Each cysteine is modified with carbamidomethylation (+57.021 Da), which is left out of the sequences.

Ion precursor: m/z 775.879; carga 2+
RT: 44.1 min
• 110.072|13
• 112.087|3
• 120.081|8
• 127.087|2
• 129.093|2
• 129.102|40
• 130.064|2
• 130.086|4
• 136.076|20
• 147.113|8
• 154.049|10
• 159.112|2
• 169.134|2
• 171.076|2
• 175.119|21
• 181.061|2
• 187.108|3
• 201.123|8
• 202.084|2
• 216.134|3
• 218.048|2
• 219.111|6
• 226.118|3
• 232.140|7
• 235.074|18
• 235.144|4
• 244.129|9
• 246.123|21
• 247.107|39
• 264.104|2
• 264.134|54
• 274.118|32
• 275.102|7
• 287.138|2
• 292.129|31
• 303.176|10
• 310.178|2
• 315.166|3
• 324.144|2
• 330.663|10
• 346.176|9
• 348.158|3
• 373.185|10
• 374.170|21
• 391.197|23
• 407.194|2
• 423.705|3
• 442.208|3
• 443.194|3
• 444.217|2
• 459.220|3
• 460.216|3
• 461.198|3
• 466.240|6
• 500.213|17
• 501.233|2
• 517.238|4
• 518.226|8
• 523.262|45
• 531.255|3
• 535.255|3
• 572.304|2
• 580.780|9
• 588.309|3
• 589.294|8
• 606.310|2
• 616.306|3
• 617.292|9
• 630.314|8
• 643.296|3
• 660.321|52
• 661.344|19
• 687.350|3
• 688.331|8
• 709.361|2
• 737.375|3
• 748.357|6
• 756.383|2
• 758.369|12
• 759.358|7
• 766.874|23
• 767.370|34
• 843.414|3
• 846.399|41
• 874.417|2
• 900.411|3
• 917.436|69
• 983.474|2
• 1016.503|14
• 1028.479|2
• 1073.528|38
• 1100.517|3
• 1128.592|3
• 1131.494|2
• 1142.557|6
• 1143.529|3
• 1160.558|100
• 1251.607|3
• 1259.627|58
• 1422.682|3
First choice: QYVSGVAWHGYAGR (99%)
Modifications: none
Elemental formula: C71H99N21O19
Intensity explained: 72%
Bond coverage: 13 of 13
Protein match: Glucosylceramidase (DPMN_085471, A0A9D4BLY6)
Location: 291-304
Species: Dreissena polymorpha
Precursor neutral mass: 1549.743 Da
Order not shown by the fragments: none
Fragment matches: 110.072 -> immonium H, 112.087 -> immonium R-NH3, 136.076 -> immonium Y, 159.112 -> int(VS-CO), 175.119 -> y1, 187.108 -> int(VS), 226.118 -> int(VSG-H2O), 232.140 -> y2, 244.129 -> int(VSG), 264.134 -> a2, 274.118 -> b2-H2O, 275.102 -> b2-NH3, 292.129 -> b2, 303.176 -> y3, 315.166 -> int(SGVA), 324.144 -> int(WH), 373.185 -> b3-H2O, 374.170 -> b3-NH3, 391.197 -> b3, 407.194 -> int(YVSG), 423.705 -> y7++, 459.220 -> y8++, 460.216 -> b4-H2O, 461.198 -> b4-NH3, 466.240 -> y4, 517.238 -> b5-H2O, 518.226 -> b5-NH3, 523.262 -> y5, 535.255 -> b5, 580.780 -> y11++, 616.306 -> b6-H2O, 617.292 -> b6-NH3, 630.314 -> y12++, 643.296 -> y6-NH3, 660.321 -> y6, 687.350 -> b7-H2O, 688.331 -> b7-NH3, 766.874 -> precursor-H2O++, 767.370 -> precursor-NH3++, 846.399 -> y7, 874.417 -> b8-NH3, 900.411 -> y8-NH3, 917.436 -> y8, 1016.503 -> y9, 1073.528 -> y10, 1142.557 -> y11-H2O, 1143.529 -> y11-NH3, 1160.558 -> y11, 1259.627 -> y12, 1422.682 -> y13

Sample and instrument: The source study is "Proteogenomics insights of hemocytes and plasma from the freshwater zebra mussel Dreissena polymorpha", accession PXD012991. Sample organism: Dreissena polymorpha. Proteins were subjected to digestion with trypsin. These spectra were measured on Q Exactive.